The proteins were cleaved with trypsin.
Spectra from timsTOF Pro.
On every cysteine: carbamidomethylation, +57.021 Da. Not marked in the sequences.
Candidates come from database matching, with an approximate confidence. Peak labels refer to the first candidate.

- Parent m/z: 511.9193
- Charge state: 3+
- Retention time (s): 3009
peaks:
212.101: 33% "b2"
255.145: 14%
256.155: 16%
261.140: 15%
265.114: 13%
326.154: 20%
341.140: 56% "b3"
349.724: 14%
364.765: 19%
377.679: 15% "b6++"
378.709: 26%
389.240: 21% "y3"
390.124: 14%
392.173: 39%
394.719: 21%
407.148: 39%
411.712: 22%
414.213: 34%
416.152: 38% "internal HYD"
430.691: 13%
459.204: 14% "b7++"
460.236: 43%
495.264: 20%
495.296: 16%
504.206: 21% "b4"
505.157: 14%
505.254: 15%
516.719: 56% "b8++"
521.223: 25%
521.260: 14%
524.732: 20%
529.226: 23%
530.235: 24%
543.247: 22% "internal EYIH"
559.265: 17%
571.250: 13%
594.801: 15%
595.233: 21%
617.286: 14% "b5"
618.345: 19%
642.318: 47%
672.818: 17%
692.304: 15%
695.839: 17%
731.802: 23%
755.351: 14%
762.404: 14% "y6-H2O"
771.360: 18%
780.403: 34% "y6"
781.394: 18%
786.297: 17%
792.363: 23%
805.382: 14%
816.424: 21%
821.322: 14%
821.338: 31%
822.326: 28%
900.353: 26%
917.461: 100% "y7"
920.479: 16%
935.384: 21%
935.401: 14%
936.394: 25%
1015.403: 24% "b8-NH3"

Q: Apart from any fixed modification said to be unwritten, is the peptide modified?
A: No, there is none to report.

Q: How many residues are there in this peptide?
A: Its length is 12 residues.

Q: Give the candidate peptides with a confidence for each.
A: PNEYIHYDLLEK
Conf.: 0.99

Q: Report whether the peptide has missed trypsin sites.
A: Count: 0.

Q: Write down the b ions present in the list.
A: b2, b3, b4, b5, b6, b7 and b8.